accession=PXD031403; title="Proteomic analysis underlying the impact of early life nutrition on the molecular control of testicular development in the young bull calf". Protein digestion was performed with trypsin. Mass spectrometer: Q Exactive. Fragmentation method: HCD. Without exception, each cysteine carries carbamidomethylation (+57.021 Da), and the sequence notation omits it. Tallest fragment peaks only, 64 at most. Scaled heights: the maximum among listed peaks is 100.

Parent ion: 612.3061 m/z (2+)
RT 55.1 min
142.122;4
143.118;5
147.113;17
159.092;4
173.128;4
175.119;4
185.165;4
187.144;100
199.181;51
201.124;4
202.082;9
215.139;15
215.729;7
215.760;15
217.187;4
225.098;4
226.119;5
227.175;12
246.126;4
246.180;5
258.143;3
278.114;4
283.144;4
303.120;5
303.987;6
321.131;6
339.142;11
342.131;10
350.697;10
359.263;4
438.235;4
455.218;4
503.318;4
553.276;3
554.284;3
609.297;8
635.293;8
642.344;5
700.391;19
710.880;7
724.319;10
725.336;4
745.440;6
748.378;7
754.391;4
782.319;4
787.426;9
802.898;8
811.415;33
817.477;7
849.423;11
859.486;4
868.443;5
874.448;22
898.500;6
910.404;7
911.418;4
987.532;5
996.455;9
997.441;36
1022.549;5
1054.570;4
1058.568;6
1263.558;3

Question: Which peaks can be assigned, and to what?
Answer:
147.113: y1
159.092: immonium W
199.181: a2
227.175: b2
258.143: y2-NH3
438.235: y3
609.297: y5
724.319: y6
910.404: y7
997.441: y8

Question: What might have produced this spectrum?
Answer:
1. LISWDGNYQK: 99%
Likely co-fragmented peptide: TINSHPQALSSPEDLVK/3 at m/z 612.66, with b2 215.139, y2 246.180, y3 359.263, b5 553.276, y6 700.391, b8 849.423, y8 874.448, y9 987.532, y10 1058.568